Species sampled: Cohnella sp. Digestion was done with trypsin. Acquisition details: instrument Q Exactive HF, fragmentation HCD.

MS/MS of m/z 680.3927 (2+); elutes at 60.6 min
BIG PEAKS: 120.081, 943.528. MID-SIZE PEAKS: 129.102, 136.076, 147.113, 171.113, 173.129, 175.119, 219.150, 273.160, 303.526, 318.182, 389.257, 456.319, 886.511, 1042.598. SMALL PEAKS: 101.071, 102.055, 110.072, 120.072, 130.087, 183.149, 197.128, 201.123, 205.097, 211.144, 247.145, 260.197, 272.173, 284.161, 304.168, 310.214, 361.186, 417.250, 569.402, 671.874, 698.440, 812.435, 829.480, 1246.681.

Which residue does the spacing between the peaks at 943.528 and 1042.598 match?
With a residue mass of 99.068, valine (V) matches the gap of 99.070.

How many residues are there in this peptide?
It has 13 residues.

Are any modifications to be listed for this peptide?
No modifications to list.

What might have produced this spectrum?
IGFVGGMELPVIK (firm, 99%)

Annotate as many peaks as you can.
{"y1": 147.113, "y2": 260.197, "y4": 456.319, "y5": 569.402, "y6": 698.440, "y7": 829.480, "y8": 886.511, "y9": 943.528, "y10": 1042.598, "y12": 1246.681, "b2": 171.113, "b3": 318.182, "b4": 417.250, "y1-H2O": 129.102, "y1-NH3": 130.087, "a4": 389.257, "p-NH3++": 671.874, "int(LP-CO)": 183.149, "int(PV)": 197.128, "int(GF)": 205.097, "int(LP)": 211.144, "int(FV-CO)": 219.150, "int(FV)": 247.145, "int(GFV)": 304.168, "int(LPV)": 310.214, "int(GFVG)": 361.186, "imm. E": 102.055, "imm. F": 120.081}